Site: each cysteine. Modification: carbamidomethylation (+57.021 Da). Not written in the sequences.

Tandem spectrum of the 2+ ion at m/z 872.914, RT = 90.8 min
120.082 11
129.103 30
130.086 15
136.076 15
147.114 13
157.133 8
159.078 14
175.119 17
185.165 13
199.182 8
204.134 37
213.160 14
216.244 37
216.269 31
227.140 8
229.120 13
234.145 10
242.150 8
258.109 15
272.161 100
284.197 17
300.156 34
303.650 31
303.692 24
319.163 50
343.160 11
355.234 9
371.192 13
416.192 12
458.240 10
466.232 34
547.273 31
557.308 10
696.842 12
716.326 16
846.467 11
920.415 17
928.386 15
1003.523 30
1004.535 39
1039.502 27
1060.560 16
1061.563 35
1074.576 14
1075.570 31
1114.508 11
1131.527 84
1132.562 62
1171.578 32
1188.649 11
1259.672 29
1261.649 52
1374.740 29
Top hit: TGLLNDPNGFSYFN(deam)GK
Assignment confidence: 99%
PTMs: deamidation on N14
Monoisotopic mass: 1743.8104 Da
Explained intensity: 36%
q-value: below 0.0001
Protein's organism: Streptococcus mutans
Neutral mass: 1743.813 Da
Residues whose order the peaks leave open: T1-G2, L4-D6, P7-N8, G9-F10, S11-Y12
Fragment assignments: 120.082: imm F, 129.103: y1-H2O, 130.086: y1-NH3, 136.076: imm Y, 147.114: y1, 159.078: b2, 204.134: y2, 272.161: b3, 284.197: GLL internal, 319.163: y3, 416.192: PNGF internal, 466.232: y4, 716.326: y6, 920.415: y8, 1131.527: y10

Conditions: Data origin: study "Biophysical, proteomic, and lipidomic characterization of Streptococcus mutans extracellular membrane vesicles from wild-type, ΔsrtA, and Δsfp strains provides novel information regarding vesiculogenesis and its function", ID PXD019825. This sample is of Streptococcus mutans serotype C origin. Sample conditions: material: cytoplasmic membrane; medium: Terleckyj defined medium; genotype: wild type. Protein digestion was performed with trypsin. The instrument used was Q Exactive HF.